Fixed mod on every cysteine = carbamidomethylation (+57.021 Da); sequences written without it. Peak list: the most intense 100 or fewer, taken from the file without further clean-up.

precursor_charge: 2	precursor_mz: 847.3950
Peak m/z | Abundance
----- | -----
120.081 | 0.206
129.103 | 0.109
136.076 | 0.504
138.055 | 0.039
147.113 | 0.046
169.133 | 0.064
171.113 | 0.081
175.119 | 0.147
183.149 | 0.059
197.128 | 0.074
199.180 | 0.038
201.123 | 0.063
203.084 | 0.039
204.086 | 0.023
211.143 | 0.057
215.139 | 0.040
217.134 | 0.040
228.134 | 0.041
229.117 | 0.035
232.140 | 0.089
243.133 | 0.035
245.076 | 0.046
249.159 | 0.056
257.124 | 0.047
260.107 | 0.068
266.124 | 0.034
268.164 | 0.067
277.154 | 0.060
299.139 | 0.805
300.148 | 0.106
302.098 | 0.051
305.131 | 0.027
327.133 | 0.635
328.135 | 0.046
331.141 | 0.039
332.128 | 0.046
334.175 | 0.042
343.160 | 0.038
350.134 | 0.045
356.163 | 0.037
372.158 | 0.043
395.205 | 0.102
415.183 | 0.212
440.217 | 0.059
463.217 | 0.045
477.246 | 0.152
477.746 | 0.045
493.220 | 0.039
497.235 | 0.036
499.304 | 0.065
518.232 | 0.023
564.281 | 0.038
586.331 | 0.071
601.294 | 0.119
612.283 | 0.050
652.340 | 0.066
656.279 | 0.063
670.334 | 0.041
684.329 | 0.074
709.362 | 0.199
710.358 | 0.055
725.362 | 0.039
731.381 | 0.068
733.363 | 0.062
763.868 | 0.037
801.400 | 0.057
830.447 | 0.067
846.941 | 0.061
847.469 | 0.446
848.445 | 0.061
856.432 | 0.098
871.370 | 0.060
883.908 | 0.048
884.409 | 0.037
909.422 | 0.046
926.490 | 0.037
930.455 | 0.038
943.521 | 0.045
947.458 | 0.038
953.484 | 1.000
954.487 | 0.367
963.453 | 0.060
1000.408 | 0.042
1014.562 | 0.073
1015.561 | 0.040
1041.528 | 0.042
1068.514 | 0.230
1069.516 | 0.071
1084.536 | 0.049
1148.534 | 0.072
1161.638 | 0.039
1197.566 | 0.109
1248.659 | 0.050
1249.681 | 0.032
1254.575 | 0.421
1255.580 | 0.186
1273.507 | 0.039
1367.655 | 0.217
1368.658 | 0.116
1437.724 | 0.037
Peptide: YYLGEDPFGGSIYGR (confidence 0.99)
Elemental formula: C79H108N18O24 | Intensity explained: 63% | Cleavages seen: 11 of 14 | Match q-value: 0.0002 | Taxon: Psylliodes chrysocephalus | Precursor neutral mass: 1692.775 Da | Order not fixed by the main ion series: G10-I12
Peaks accounted for:
- 175.12: y1
- 232.14: y2
- 395.21: y3
- 652.34: y6
- 709.36: y7
- 856.43: y8
- 953.48: y9
- 477.25: y9²⁺
- 1068.51: y10
- 1254.58: y12
- 1367.66: y13
- 684.33: y13²⁺
- 327.13: b2
- 440.22: b3
- 497.24: b4
- 299.14: a2
- 171.11: int. LG
- 201.12: int. SI
- 245.08: int. ED
- 249.16: int. YL-CO
- 277.15: int. YL
- 302.10: int. GED
- 334.18: int. YLG
- 415.18: int. LGED
- 463.22: int. YLGE
- 120.08: Imm-F
- 136.08: Imm-Y
- 328.14: b2 M+1
- 477.75: y9²⁺ M+1
- 954.49: y9 M+1
- 1069.52: y10 M+1
- 1255.58: y12 M+1
- 1368.66: y13 M+1

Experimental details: The origin of the sample is Psylliodes chrysocephalus. Conditions of this sample: material: whole body, adult females (pool of 4). Proteolytic enzyme: trypsin. Run on Q Exactive, fragmented with HCD.